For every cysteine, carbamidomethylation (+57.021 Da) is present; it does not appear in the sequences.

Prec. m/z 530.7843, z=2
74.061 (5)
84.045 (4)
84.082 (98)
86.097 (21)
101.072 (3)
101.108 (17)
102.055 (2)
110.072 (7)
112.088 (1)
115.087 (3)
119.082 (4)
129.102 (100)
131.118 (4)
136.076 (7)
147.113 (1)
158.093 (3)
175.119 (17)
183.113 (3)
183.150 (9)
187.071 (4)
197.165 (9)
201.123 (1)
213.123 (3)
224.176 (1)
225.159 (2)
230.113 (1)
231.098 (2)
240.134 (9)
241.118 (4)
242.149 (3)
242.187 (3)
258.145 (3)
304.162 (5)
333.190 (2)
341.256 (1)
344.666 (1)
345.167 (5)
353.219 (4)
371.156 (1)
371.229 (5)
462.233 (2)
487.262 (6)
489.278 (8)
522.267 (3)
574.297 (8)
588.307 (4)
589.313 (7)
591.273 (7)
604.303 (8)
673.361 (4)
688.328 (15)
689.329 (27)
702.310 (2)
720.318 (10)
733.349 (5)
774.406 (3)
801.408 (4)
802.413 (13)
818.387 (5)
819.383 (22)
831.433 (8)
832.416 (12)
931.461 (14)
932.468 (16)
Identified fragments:
| m/z | ion |
|---|---|
| 84.082 | Imm-K-17 |
| 819.383 | y7 |
| 86.097 | Imm-L/I |
| 175.119 | y1 |
| 101.108 | a1 |
| 932.468 | y8 |
| 720.318 | y6 |
| 591.273 | y5 |
| 304.162 | y2 |
| 74.061 | Imm-T |
| 84.045 | Imm-E-18 |
| 522.267 | prec-17^2 |
| 242.187 | b2 |
| 158.093 | y1-17 |
| 702.310 | y6-18 |
| 225.159 | b2-17 |
| 102.055 | Imm-E |
| 112.088 | Imm-R-17 |
| 224.176 | b2-18 |
| 341.256 | b3 |
Ranking:
1) KLVETGEER - 99%
Chemical formula: C44H77N13O17
Error: -1.9 ppm
Backbone bonds with an ion: 6 of 8
Organism: Myxococcus xanthus
Measured neutral mass: 1059.554 Da

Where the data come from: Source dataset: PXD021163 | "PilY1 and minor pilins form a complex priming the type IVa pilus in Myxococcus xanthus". The biological source of the sample is Myxococcus xanthus DK 1622. Sample conditions: strain: DK1622 derivative. Proteins were subjected to digestion with trypsin. Recorded on Q Exactive.